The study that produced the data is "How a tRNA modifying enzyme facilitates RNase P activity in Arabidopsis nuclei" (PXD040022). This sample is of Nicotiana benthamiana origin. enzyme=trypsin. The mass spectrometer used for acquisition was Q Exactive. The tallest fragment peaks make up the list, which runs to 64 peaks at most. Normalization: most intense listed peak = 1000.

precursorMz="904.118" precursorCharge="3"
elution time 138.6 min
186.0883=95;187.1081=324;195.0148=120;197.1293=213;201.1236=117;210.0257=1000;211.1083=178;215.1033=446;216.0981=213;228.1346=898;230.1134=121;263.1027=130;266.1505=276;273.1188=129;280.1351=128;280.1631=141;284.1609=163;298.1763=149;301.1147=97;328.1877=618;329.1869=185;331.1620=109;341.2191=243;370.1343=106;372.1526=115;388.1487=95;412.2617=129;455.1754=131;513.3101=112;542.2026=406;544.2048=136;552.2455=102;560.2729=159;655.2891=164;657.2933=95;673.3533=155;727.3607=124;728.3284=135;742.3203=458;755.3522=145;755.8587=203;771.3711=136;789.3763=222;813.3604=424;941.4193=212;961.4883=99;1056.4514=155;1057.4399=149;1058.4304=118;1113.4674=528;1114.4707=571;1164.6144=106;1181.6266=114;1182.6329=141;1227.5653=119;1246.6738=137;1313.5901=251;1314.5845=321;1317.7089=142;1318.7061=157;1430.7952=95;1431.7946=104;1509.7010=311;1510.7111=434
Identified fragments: 552.25 is y5; 228.13 is b2 +VQ; 341.22 is b3 +L; 412.26 is b4 +A; 1246.67 is b11; 1317.71 is b12 +A; 1430.80 is b13 +L; 263.10 is y2-NH3; 211.11 is b2-NH3; 1318.71 is b12 isotope; 1431.79 is b13 isotope
Best hit: VQLAETYLKEAALGDANADAINTGNF as its M+1 isotope
Confidence: 90%
Mods: none | Molecular formula: C118H185N31O42 | Share of listed intensity explained: 16% | Bonds covered: 7 of 25 | Observed mass: 2709.332 Da (M+1 peak) | Residues the ladder does not order: V1-Q2, E5-A11, G14-I21, N22-F26